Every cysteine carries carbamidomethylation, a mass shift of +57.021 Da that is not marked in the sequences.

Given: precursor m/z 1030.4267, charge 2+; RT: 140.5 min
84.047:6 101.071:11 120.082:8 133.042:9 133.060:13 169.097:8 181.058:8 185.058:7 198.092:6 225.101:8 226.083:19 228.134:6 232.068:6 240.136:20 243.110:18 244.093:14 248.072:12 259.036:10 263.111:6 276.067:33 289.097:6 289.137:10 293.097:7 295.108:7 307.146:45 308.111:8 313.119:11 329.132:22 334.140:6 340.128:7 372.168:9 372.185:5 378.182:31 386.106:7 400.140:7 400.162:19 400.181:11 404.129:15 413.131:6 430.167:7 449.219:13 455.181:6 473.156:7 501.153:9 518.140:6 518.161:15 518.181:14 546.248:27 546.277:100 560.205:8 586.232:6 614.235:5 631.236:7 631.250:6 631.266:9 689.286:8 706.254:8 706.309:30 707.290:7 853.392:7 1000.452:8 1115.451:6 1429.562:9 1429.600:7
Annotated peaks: 84.047: imm(E-H2O), 101.071: imm(Q), 120.082: imm(F), 133.042: imm(C(cam)), 169.097: int. PA, 226.083: int. NE-H2O, 228.134: int. NI, 240.136: int. PAA, 243.110: int. QN, 244.093: int. NE, 248.072: a2+, 276.067: b2+, 289.097: int. CQ, 289.137: y2-H2O+, 307.146: y2+, 308.111: int. FC, 329.132: int. CPA, 334.140: int. ADF, 378.182: y3+, 386.106: b3-H2O+, 400.162: int. CPAA, 404.129: b3+, 430.167: int. NEAD, 449.219: y4+, 455.181: int. FFC, 501.153: b4-NH3+, 518.161: b4+, 546.277: y5+, 614.235: b5-NH3+, 631.250: b5+, 689.286: y6-NH3+, 706.309: y6+, 853.392: y7+, 1000.452: y8+, 1115.451: y9+, 1429.600: y12+
Call: DCQNINEADFFCPAACK
Confidence: 0.99
Mods: only the fixed ones | Monoisotopic mass: 2058.8234 Da | Precursor error: +7.5 ppm | From protein: Riddle 1 (rdd1.L, Q8AXC3) | Taxon: Xenopus laevis | Observed mass: 2058.839 Da | Order not fixed by the main ion series: D1-C2, N6-A8, C16-K17

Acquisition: Species of origin: Xenopus laevis. Proteome analysis of blastocoel fluid from Xenopus laevis embryos to identify secreted proteins, using sensitive nanoLC-MS/MS with miniaturized spray columns. Proteolytic enzyme: trypsin.